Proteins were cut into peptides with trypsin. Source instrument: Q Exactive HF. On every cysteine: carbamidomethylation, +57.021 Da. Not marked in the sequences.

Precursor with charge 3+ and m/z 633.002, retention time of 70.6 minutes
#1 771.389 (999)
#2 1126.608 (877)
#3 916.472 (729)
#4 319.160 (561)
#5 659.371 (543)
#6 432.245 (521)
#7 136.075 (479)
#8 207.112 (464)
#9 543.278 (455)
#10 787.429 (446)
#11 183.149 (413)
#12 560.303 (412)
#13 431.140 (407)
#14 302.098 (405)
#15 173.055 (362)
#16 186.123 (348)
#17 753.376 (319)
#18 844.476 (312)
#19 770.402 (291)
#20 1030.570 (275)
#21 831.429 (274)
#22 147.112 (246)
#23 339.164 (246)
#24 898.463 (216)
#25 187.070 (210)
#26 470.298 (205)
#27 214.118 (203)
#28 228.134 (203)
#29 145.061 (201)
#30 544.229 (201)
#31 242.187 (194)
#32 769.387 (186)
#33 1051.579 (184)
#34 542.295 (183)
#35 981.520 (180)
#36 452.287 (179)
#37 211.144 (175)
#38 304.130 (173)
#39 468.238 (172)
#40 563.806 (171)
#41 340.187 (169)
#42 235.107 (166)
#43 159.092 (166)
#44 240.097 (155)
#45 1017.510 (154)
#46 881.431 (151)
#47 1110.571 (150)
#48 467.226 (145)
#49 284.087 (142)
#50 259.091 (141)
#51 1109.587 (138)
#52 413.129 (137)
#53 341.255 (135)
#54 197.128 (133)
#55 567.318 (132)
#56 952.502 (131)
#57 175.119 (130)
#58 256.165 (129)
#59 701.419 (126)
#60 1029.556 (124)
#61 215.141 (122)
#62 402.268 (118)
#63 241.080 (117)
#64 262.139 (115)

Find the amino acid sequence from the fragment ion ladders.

A neutral mass of 1895.984 Da follows from the precursor at m/z 633.002 with charge 3+.

y ladder from the C-terminus, baseline water + proton = 19.018:
y1 147.112: +128.094 = K
y2 262.139: +115.027 = D
y3 319.160: +57.021 = G
y4 432.245: +113.085 = L/I
y5 560.303: +128.058 = Q
y6 659.371: +99.068 = V
y7 787.429: +128.058 = Q
y8 916.472: +129.043 = E
y9 1029.556: +113.084 = L/I
y10 1126.608: +97.052 = P
From the final y ion to the whole peptide (MH+): 770.38 = residues not identified by this step

From a start of one proton (1.007), the b ions read from the N-terminal end:
b2 173.055: +172.048 = a gap that could be D + G
b3 302.098: +129.043 = E
b4 431.140: +129.042 = E
b5 544.229: +113.089 = L/I
b7 771.389: +227.160 = a gap that could be K + V
b9 981.520: +210.131 = a gap that could be L/I + P
b10 1110.571: +129.051 = E

Reading, N- to C-terminus: [172.048]EEL[227.160]PLEQVQLGDK (unresolved stretches are given as masses). Read L as L or I.

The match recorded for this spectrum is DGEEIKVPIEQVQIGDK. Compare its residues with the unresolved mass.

Gap 172.048 -> DG (172.048)
Gap 227.160 -> KV (227.163)
Whole peptide: calculated 1895.984 Da, measured 1895.984.

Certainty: 0.99
Annotated peaks: 145.06: a_2, 147.11: y_1, 173.06: b_2, 183.15: internal PI-CO, 187.07: internal GE, 197.13: internal VP, 211.14: internal PI, 228.13: internal QV, 241.08: internal EE-H2O, 242.19: internal IK, 259.09: internal EE, 262.14: y_2, 284.09: b_3-H2O, 302.10: b_3, 319.16: y_3, 340.19: internal PIE, 341.26: internal IKV, 413.13: b_4-H2O, 431.14: b_4, 432.25: y_4, 470.30: internal EIKV, 542.30: y_5-H2O, 543.28: y_5-NH3, 544.23: b_5, 560.30: y_5, 563.81: y_10++, 659.37: y_6, 753.38: b_7-H2O, 770.40: y_7-NH3, 771.39: b_7, 787.43: y_7, 898.46: y_8-H2O, 916.47: y_8, 981.52: b_9, 1029.56: y_9, 1109.59: y_10-NH3, 1110.57: b_10, 1126.61: y_10